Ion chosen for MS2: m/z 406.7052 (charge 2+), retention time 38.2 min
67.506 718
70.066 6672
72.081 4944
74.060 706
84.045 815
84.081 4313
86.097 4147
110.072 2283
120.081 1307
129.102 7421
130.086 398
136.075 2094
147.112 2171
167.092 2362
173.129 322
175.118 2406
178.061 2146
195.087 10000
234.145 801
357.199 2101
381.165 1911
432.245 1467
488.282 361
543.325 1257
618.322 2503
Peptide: GHWPTSK (confident, 99%)
PTMs: none; Molecular formula: C37H53N11O10; Calculated monoisotopic mass: 811.3977 Da; Backbone bonds with an ion: 4 of 6; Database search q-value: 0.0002; Precursor neutral mass: 811.396 Da; Order not shown by the fragments: G1-H2, P4-T5
Peak identities: imm(P) (70.066); imm(T) (74.060); imm(K-NH3) (84.081); imm(H) (110.072); y1-H2O (129.102); y1-NH3 (130.086); y1 (147.112); a2 (167.092); b2 (195.087); y2 (234.145); b3 (381.165); y4 (432.245); y5 (618.322)

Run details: The material is from Pseudomonas putida KT2440. The protease here was trypsin. The mass spectrometer was LTQ Orbitrap XL.